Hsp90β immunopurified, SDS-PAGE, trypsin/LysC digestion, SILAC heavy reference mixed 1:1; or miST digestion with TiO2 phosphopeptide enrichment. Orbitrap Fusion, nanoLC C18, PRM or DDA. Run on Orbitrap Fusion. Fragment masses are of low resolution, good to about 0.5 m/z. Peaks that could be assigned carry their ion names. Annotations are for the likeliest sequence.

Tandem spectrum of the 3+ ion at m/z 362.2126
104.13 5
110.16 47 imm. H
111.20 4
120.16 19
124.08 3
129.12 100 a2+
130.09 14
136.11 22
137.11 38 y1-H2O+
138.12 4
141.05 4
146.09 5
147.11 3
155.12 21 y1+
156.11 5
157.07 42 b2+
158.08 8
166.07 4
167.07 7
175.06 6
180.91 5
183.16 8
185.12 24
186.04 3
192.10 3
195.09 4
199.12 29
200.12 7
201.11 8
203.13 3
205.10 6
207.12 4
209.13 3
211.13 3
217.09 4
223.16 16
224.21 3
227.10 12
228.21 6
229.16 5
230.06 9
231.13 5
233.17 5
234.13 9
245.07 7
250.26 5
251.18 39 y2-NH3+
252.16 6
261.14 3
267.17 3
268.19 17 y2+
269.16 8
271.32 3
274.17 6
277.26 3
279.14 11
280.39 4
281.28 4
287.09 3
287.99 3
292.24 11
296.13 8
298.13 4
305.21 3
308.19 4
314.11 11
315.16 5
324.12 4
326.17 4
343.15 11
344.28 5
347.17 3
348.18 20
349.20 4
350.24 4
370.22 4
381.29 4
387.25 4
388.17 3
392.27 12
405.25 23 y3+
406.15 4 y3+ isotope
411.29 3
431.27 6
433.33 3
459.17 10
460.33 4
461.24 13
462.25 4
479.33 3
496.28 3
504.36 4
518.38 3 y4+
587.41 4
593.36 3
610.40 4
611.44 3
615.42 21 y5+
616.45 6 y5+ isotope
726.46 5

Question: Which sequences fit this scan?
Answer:
1. GVSPEPIHLK[Label:13C(6)15N(2)], near certain

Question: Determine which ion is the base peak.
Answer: The m/z 129.12 peak is a2+, meaning the first 2 residues (GV), charge 1+, minus CO.

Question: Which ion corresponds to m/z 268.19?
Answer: The ion y2+ accounts for m/z 268.19: the last 2 residues (LK), charge 1+.

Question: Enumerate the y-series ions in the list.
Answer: y1, y2, y3, y4 and y5.

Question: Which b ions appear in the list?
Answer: b2.